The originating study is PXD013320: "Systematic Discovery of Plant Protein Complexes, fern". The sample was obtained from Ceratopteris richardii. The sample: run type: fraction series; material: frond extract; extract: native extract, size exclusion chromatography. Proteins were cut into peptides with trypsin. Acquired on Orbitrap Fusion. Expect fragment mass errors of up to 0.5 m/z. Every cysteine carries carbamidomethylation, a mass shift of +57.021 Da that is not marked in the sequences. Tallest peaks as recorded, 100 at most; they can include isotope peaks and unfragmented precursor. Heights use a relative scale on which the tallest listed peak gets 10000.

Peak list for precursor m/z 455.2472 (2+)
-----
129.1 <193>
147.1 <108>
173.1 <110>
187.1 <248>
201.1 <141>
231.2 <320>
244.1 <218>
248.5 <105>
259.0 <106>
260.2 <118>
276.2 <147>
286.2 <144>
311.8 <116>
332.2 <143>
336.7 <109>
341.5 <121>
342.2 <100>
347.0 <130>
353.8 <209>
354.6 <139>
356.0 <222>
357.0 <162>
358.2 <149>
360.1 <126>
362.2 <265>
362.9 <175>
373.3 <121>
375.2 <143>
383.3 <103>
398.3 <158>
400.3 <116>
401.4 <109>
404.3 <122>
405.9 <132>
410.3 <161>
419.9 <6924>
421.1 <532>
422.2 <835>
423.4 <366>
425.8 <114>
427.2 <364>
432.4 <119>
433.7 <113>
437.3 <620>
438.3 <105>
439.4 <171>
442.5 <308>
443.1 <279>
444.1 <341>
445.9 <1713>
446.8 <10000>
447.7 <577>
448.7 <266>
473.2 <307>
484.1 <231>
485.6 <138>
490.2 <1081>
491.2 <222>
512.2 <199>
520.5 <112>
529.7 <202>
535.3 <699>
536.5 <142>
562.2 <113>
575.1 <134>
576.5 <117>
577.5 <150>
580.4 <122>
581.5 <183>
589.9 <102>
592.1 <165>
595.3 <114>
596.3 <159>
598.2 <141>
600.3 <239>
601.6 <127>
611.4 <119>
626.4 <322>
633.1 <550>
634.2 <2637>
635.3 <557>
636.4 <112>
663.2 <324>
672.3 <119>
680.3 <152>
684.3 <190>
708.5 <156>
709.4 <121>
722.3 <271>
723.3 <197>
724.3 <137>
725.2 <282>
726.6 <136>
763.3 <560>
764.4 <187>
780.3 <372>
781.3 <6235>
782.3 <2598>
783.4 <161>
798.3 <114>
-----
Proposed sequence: KFVDCLK
Certainty: 99%
Mods: only the fixed ones | Chemical formula: C41H68N10O11S | Monoisotopic mass: 908.4790 Da | From protein: Fructose-bisphosphate aldolase (KP509_10G074300, A0A8T2U2Q9) | Position in protein: 126-132 | Protein's organism: Ceratopteris richardii | Neutral mass: 908.480 Da
Assignments: 445.9 is p-H2O++, 473.2 is b_4-NH3, 490.2 is b_4, 491.2 is b_4 isotope, 535.3 is y_4, 536.5 is y_4 isotope, 634.2 is y_5, 635.3 is y_5 isotope, 781.3 is y_6, 782.3 is y_6 isotope